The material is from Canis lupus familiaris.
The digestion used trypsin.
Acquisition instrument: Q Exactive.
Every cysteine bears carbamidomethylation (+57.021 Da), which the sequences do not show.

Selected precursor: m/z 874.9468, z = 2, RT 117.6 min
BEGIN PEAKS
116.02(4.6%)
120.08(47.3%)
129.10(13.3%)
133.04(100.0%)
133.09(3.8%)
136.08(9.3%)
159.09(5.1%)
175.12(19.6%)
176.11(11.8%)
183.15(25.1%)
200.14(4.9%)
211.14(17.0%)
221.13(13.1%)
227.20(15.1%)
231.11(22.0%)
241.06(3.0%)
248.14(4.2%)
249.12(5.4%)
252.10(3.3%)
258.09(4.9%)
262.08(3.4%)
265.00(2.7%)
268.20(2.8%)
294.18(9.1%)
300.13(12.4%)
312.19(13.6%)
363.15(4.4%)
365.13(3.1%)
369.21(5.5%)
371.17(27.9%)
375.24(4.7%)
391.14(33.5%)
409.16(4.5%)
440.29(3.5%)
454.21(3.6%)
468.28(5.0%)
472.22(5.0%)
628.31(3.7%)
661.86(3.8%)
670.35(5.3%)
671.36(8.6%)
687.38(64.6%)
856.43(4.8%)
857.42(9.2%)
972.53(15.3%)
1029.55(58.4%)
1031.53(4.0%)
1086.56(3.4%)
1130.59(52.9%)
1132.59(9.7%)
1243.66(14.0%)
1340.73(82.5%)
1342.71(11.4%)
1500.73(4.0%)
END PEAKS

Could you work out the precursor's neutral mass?
M = (m/z − 1.00728) × 2 = 1747.879 Da.

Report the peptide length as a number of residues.
15 amino acid residues.

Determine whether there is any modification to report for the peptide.
Nope.

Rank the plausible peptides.
FTCPLTGVWPTNTVR - secure

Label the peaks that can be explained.
120.08 [imm(F)]; 133.04 [imm(C(cam))]; 159.09 [imm(W)]; 175.12 [y1]; 183.15 [internal-PL-CO]; 211.14 [internal-PL]; 221.13 [a2]; 231.11 [b2-H2O]; 249.12 [b2]; 258.09 [internal-CP]; 262.08 [internal-TC]; 294.18 [internal-PLT-H2O]; 312.19 [internal-PLT]; 369.21 [internal-PLTG]; 371.17 [internal-CPL]; 375.24 [y3]; 391.14 [b3-H2O]; 409.16 [b3]; 468.28 [internal-PLTGV]; 472.22 [internal-TCPL]; 661.86 [y12-H2O++]; 670.35 [y6-NH3]; 687.38 [y6]; 856.43 [y7-NH3]; 972.53 [y8]; 1029.55 [y9]; 1130.59 [y10]; 1340.73 [y12]

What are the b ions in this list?
b2 and b3.